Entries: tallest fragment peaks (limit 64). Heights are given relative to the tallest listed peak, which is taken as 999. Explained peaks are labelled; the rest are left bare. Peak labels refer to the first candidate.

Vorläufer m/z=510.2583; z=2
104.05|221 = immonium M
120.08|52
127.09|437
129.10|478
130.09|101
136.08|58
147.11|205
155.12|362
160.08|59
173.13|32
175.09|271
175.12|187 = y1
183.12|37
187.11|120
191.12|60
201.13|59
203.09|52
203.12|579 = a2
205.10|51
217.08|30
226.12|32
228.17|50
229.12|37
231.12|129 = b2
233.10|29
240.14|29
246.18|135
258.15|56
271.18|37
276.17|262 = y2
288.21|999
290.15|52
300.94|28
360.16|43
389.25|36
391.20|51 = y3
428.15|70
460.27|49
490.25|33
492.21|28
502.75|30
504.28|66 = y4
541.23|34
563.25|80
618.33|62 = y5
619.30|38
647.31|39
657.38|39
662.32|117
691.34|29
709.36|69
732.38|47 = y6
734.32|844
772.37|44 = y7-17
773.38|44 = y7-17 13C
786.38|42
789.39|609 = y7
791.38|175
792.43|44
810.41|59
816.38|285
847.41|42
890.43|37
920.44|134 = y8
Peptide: VMGNNLDTR
Estimated confidence: 99%
PTMs: none
Theoretical neutral mass: 1018.4866 Da
Precursor error: +15.2 ppm
Backbone bonds with an ion: 8 of 8

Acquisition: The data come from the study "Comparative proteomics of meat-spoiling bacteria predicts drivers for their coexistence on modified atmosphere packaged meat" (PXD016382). The sample: material: bacterial cells; medium: meat simulation medium; time: exponential growth phase. Digestion was done with trypsin. MS2 spectra: HCD, acquired on Q Exactive HF-X.